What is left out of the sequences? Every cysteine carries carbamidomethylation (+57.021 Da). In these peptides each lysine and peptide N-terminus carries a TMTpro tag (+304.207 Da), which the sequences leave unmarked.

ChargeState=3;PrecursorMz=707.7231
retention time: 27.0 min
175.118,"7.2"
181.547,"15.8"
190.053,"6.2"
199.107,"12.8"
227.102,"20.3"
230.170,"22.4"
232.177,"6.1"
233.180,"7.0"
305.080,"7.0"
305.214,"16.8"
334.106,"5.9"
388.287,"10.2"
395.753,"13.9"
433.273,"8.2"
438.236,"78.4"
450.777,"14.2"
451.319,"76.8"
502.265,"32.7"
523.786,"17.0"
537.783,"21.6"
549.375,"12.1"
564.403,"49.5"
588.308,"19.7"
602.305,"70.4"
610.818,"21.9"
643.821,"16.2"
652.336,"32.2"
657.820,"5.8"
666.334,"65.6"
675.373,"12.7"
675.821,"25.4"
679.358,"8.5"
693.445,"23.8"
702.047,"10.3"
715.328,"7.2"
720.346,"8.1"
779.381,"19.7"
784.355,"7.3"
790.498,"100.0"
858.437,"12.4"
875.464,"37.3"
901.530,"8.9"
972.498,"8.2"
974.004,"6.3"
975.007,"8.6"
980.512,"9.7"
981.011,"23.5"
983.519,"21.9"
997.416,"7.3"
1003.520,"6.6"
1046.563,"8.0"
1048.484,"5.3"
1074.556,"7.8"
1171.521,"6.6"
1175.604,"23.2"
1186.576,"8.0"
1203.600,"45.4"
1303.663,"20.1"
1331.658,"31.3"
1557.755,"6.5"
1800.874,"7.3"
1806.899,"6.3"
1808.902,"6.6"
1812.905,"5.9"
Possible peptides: {"RQNGDQAEQPELK": "99%"}
Elemental formula: C77[13C]14H151N23[15N]4O30
Precursor error: +0.2 ppm
Share of listed intensity explained: 68%
Bonds covered: 8 of 12
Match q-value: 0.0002
From protein: Forkhead box protein K2 (Foxk2, Q3UCQ1)
Residues: 609-621
Taxon: Mus musculus
Observed mass: 2120.147 Da
Peak annotations:
175.118,"7.2" [?]
181.547,"15.8" [?]
190.053,"6.2" [?]
199.107,"12.8" [int(PE-CO)]
227.102,"20.3" [int(PE)]
230.170,"22.4" [?]
232.177,"6.1" [?]
233.180,"7.0" [?]
305.080,"7.0" [?]
305.214,"16.8" [cleaved tag]
334.106,"5.9" [?]
388.287,"10.2" [?]
395.753,"13.9" [y4++]
433.273,"8.2" [?]
438.236,"78.4" [b5++]
450.777,"14.2" [y5-H2O++]
451.319,"76.8" [y1]
502.265,"32.7" [b6++]
523.786,"17.0" [?]
537.783,"21.6" [b7++]
549.375,"12.1" [?]
564.403,"49.5" [y2]
588.308,"19.7" [?]
602.305,"70.4" [b8++]
610.818,"21.9" [?]
643.821,"16.2" [?]
652.336,"32.2" [?]
657.820,"5.8" [b9-NH3++]
666.334,"65.6" [b9++]
675.373,"12.7" [?]
675.821,"25.4" [?]
679.358,"8.5" [?]
693.445,"23.8" [y3]
702.047,"10.3" [prec-NH3+++]
715.328,"7.2" [?]
720.346,"8.1" [?]
779.381,"19.7" [b11++]
784.355,"7.3" [?]
790.498,"100.0" [y4]
858.437,"12.4" [b5-NH3]
875.464,"37.3" [b5]
901.530,"8.9" [y5-NH3]
972.498,"8.2" [?]
974.004,"6.3" [?]
975.007,"8.6" [?]
980.512,"9.7" [?]
981.011,"23.5" [?]
983.519,"21.9" [?]
997.416,"7.3" [?]
1003.520,"6.6" [b6]
1046.563,"8.0" [a7]
1048.484,"5.3" [?]
1074.556,"7.8" [b7]
1171.521,"6.6" [?]
1175.604,"23.2" [a8]
1186.576,"8.0" [b8-NH3]
1203.600,"45.4" [b8]
1303.663,"20.1" [a9]
1331.658,"31.3" [b9]
1557.755,"6.5" [b11]
1800.874,"7.3" [?]
1806.899,"6.3" [?]
1808.902,"6.6" [?]
1812.905,"5.9" [?]

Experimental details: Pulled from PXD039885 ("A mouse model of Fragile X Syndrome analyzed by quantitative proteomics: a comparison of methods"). Taxonomy: Mus musculus. Sample conditions: material: cerebellum; tmt mix: wild type and Fmr1 knockout. Peptides were generated by digestion with trypsin. Spectra were acquired by HCD fragmentation; the instrument was Orbitrap Eclipse.